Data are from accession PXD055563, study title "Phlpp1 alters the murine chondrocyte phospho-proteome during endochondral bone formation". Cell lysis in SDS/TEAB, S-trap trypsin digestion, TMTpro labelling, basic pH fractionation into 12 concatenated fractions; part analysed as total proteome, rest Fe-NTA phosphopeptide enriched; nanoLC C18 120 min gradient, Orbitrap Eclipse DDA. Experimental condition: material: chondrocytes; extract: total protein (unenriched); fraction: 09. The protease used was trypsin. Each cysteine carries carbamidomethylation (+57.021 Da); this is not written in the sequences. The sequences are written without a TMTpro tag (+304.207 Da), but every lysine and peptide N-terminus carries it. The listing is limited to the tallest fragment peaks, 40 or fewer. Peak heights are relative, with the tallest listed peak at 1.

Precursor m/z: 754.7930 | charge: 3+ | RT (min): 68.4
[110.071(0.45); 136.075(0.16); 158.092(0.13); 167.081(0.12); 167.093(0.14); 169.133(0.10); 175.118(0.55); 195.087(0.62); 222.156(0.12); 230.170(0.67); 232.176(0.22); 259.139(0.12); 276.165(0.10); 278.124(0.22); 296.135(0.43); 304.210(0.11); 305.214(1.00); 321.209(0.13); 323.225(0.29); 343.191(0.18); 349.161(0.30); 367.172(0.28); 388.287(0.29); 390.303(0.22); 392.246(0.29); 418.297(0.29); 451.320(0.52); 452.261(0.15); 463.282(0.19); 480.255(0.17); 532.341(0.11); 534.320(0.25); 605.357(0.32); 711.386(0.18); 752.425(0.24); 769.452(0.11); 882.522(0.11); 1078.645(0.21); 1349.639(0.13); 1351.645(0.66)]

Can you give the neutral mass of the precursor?
2261.357 Da, where the mass equals 3 times (m/z − 1.00728).

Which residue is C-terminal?
That is lysine (K).

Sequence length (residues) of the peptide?
Length: 14 residues.

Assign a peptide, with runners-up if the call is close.
SAAAFKPVGSTSVK
Conf.: high

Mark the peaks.
cleaved tag 305.21 | b1 392.25 | y1 451.32 | b2 463.28 | b3 534.32 | b4 605.36 | b5 752.43 | y6 882.52 | y8 1078.65